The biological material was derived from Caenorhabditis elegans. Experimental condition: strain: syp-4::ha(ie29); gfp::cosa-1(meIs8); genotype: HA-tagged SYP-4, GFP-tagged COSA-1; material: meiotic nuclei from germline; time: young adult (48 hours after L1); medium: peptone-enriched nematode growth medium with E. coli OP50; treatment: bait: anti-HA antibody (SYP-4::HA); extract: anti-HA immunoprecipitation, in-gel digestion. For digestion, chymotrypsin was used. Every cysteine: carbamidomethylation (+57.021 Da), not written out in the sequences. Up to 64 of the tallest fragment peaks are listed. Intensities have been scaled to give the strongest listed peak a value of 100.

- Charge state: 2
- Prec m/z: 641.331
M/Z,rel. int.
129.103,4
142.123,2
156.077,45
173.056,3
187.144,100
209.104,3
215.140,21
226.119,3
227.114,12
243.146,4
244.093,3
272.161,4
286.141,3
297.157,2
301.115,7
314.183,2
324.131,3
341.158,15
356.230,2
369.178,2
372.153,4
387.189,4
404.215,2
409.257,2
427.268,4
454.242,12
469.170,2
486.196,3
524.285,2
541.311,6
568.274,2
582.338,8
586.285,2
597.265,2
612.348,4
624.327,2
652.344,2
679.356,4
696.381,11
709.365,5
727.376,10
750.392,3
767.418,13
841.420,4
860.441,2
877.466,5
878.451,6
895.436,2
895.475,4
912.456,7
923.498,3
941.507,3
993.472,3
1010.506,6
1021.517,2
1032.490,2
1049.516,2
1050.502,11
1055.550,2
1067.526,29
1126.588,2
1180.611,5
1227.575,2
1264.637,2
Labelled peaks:
y1: 156.077
int GD: 173.056
a2: 187.144
y2-H2O: 209.104
b2: 215.140
y2: 227.114
int NK: 243.146
int DQ: 244.093
b3: 272.161
int LGD: 286.141
int GDQ: 301.115
int ANK: 314.183
y3-NH3: 324.131
y3: 341.158
int NKI: 356.230
b4-H2O: 369.178
int GDQA: 372.153
b4: 387.189
int ANKI: 427.268
y4: 454.242
b6-H2O: 568.274
y5: 582.338
b6: 586.285
y6-NH3: 679.356
y6: 696.381
y7-NH3: 750.392
y7: 767.418
y8-NH3: 878.451
y8: 895.475
b9-H2O: 923.498
b9: 941.507
y9-NH3: 993.472
y9: 1010.506
y10-H2O: 1049.516
y10-NH3: 1050.502
b10: 1055.550
y10: 1067.526
b11: 1126.588
y11: 1180.611
Top hit: TLGDQANKINAH, probability 99%
Modified residues: none; Elemental formula: C53H88N18O19; Theoretical neutral mass: 1280.6473 Da; Source protein: Histone H1.4 (hil-4, O17536); Organism: Caenorhabditis elegans; Observed mass: 1280.647 Da; Termini: one end was not made by the enzyme; Residues the ladder does not order: none